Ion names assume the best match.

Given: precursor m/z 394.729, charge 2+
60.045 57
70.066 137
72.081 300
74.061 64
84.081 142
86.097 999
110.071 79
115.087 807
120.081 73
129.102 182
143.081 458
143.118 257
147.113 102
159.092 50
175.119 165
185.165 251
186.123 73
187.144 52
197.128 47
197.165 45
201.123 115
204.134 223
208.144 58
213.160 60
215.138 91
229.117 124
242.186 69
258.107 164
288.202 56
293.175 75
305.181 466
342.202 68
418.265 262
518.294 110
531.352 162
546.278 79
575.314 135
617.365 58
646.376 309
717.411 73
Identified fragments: 86.097 L/I immonium | 115.087 a2 | 305.181 y3 | 143.081 b2 | 646.376 y6 | 418.265 y4 | 204.134 y2 | 129.102 y1-H2O | 258.107 b3 | 531.352 y5 | 84.081 K-NH3 immonium | 229.117 internal DL | 201.123 y4-NH3++ | 147.113 y1 | 215.138 internal LT | 717.411 y7 | 186.123 y2-H2O | 342.202 internal DLL | 74.061 T immonium | 187.144 internal LT-CO | 197.128 internal LT-H2O
Plausible peptides:
  AADLLTGK - 99%
Modified residues: none | Elemental formula: C34H61N9O12 | Monoisotopic mass: 787.4440 Da | Backbone bonds with an ion: 7 of 7 | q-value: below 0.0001 | From protein: L-glutamate gamma-semialdehyde dehydrogenase (RAM_13525, A0A9R0NV43) | Residues: 111-118 | Species: Amycolatopsis mediterranei | Observed mass: 787.443 Da

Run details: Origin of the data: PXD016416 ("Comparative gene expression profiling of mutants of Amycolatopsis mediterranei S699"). Taxon: Amycolatopsis mediterranei S699. Conditions of this sample: material: cells. Enzyme: trypsin. Source instrument: Q Exactive.